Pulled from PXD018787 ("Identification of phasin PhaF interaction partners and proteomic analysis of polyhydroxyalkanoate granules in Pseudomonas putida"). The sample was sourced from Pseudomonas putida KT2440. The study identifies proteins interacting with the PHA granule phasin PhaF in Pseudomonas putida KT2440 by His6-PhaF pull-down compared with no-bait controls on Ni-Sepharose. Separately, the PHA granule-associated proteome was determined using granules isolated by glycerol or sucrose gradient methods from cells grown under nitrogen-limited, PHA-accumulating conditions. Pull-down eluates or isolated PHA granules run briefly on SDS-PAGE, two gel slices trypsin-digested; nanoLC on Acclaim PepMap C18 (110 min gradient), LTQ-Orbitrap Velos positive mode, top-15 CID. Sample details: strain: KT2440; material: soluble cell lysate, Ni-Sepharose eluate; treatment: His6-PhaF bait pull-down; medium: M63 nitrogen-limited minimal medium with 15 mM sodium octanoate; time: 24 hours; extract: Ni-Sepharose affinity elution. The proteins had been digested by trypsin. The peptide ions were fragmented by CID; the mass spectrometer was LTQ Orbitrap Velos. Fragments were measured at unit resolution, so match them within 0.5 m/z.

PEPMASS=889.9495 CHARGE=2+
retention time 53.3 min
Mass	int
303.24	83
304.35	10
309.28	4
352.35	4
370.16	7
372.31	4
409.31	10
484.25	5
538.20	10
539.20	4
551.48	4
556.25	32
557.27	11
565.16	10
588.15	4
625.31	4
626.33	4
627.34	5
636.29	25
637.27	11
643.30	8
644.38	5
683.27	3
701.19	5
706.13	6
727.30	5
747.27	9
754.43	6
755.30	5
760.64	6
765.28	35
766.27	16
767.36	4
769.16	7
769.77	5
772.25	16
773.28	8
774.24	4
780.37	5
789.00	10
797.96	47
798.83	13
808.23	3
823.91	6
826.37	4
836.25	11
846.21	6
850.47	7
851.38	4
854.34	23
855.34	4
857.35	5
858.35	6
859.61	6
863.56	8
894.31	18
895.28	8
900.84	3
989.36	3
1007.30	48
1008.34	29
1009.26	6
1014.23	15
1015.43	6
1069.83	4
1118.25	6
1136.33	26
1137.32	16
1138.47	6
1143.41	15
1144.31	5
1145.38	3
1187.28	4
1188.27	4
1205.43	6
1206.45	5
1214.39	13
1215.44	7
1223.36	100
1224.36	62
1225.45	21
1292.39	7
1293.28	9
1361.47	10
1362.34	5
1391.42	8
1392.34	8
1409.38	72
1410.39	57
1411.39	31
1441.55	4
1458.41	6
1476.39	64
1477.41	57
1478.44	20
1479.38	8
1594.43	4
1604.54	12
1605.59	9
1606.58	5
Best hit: ALGKWSELEEAFDKR
Match probability: 99%
PTMs: none; Formula: C80H123N21O25; Precursor mass error: -8.7 ppm; Bonds covered: 13 of 14; Protein match: Polyhydroxyalkanoate granule-associated protein GA2 (PP_5007, Q88D21); Residues: 84-98; Organism: Pseudomonas putida
Annotation: 1223.36 = y10; 303.24 = y2; 1409.38 = y11; 1476.39 = b13; 1224.36 = y10 iso1; 1477.41 = b13 iso1; 1410.39 = y11 iso1; 1007.30 = y8; 797.96 = y13++; 765.28 = y6; 556.25 = b5; 1008.34 = y8 iso1; 1136.33 = y9; 636.29 = y5; 854.34 = y14++; 894.31 = y7; 766.27 = y6 iso1; 772.25 = b7; 1137.32 = y9 iso1; 1014.23 = b9; 1143.41 = b10; 1214.39 = b11; 1604.54 = b14; 637.27 = y5 iso1; 557.27 = b5 iso1; 789.00 = y13-H2O++; 538.20 = b5-H2O; 565.16 = y4; 1361.47 = b12; 747.27 = y6-H2O; 1605.59 = b14 iso1; 643.30 = b6; 1391.42 = y11-H2O; 773.28 = b7 iso1; 895.28 = y7 iso1; 1215.44 = b11 iso1; 370.16 = b4; 1458.41 = b13-H2O; 1015.43 = b9 iso1; 1205.43 = y10-H2O; 1362.34 = b12 iso1; 1144.31 = b10 iso1; 857.35 = a8; 625.31 = b6-H2O; 989.36 = y8-H2O